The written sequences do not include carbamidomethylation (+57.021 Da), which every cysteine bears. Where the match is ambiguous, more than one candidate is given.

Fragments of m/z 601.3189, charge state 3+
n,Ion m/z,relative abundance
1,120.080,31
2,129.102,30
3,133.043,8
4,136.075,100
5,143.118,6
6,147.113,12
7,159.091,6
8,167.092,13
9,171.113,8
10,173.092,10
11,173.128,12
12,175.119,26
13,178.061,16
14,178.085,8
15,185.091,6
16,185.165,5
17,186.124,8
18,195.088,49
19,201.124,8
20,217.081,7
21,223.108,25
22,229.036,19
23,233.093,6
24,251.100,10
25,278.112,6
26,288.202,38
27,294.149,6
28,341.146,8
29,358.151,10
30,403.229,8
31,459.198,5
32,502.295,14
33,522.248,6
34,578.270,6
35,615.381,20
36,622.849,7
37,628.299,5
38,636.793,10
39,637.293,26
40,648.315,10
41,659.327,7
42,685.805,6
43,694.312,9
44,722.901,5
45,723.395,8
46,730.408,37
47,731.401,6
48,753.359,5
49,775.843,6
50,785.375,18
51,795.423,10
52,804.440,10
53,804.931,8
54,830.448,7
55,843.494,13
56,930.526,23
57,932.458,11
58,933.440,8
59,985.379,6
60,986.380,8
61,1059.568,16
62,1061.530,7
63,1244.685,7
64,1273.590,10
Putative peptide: GHYTVGKESIDLVLDR
Reliability: 98%
Modified residues: none
Formula: C79H128N22O26
Precursor mass error: -1.2 ppm
Explained intensity: 47%
Observed mass: 1800.935 Da
Peak labels:
imm Y	136.08
a(2)	167.09
int. TV-CO	173.13
y(1)	175.12
int. GK	186.12
b(2)	195.09
int. TV	201.12
int. ES	217.08
b(3)	358.15
y(3)	403.23
b(4)	459.20
y(4)	502.30
y(5)	615.38
y(11)(2+)	622.85
y(13)(2+)	722.90
y(6)	730.41
y(14)-H2O(2+)	795.42
y(14)(2+)	804.44
y(7)	843.49
y(8)	930.53
y(9)	1059.57
y(11)	1244.69

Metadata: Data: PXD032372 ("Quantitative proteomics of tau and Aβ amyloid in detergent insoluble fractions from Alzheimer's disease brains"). The biological source of the sample is Homo sapiens. Conditions of this sample: material: frontal cortex; clinical group: Alzheimer's disease. Proteolysis was carried out with trypsin. The peptide ions were fragmented by HCD; the mass spectrometer was Orbitrap Eclipse.